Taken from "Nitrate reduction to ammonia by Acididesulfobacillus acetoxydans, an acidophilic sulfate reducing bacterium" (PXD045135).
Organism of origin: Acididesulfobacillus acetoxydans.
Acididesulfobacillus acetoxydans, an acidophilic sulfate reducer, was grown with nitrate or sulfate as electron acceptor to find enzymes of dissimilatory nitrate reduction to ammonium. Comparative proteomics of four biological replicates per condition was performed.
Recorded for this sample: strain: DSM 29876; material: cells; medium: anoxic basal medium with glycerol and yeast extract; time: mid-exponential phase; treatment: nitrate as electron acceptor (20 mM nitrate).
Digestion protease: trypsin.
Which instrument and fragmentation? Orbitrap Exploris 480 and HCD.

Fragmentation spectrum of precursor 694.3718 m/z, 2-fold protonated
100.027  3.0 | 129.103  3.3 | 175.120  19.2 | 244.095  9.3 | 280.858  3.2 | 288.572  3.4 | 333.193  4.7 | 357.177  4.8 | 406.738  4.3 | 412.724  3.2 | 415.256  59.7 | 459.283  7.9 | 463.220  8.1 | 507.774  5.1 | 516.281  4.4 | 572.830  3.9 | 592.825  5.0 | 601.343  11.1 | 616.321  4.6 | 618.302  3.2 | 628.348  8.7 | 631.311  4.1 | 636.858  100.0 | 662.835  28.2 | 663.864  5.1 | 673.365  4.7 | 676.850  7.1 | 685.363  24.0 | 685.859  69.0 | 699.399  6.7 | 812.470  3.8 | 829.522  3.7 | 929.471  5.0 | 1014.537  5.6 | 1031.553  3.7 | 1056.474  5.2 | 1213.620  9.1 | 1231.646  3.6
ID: DAGLSDIKEQRR
How sure: 99%
Modified residues: none
Theoretical neutral mass: 1386.7215 Da
From protein: Cobalt ABC transporter, inner membrane subunit CbiQ (DEACI_1324, A0A8S0WX18)
Organism: Acididesulfobacillus acetoxydans
Stretches of unproven order: S5-D6, I7-E9, Q10-R11
Peak identities: 175.12 [y1] | 244.10 [b3] | 357.18 [b4] | 406.74 [y6-NH3++] | 415.26 [y6++] | 459.28 [y3] | 507.77 [y8-NH3++] | 516.28 [y8++] | 572.83 [y9++] | 592.83 [y10-NH3++] | 601.34 [y10++] | 628.35 [y11-NH3++] | 636.86 [y11++] | 685.36 [prec-H2O++] | 685.86 [prec-NH3++] | 699.40 [y5-NH3] | 812.47 [y6-NH3] | 929.47 [b9] | 1014.54 [y8-NH3] | 1031.55 [y8] | 1213.62 [b11]